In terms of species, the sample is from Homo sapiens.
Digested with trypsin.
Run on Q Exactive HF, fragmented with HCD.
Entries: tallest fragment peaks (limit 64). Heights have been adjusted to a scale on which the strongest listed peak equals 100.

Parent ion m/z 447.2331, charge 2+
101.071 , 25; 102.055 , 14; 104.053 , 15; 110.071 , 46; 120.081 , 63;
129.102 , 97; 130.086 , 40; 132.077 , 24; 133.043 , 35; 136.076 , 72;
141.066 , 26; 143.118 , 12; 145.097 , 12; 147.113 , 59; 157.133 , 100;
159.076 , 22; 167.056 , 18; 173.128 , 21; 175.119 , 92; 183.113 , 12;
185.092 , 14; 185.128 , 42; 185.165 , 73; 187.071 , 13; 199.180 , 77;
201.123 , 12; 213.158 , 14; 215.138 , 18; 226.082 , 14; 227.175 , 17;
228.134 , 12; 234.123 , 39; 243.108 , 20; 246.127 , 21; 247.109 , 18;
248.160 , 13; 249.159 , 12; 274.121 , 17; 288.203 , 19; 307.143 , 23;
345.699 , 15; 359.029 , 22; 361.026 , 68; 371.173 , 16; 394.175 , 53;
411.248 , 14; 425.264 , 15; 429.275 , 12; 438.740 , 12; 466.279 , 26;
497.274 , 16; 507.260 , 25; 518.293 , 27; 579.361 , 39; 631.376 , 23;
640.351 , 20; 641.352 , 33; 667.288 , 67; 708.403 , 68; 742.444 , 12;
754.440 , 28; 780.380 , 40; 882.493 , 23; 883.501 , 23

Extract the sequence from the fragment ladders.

Precursor (2+) at m/z 447.2331: neutral mass 892.452 Da.

y ladder (C-terminus first), start = water + proton (19.018):
y1 147.113: +128.095 = K
y2 307.143: +160.030 = C(+57.02)
y3 394.175: +87.032 = S
y4 507.260: +113.085 = L/I
y5 667.288: +160.028 = C(+57.02)
y6 780.380: +113.092 = L/I
Last y ion to whole peptide (MH+): 113.08 = L/I

The matching peptide is ILC[+57.0215]ISC[+57.0215]K; 892.451 Da is its calculated mass. The masses do not tell L from I, so that choice is not read from the ladders.

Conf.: 99%
Peak labels: 129.102: y_1-H2O, 130.086: y_1-NH3, 133.043: immonium C(cam), 147.113: y_1, 199.180: a_2, 227.175: b_2, 307.143: y_2, 394.175: y_3, 507.260: y_4, 667.288: y_5, 780.380: y_6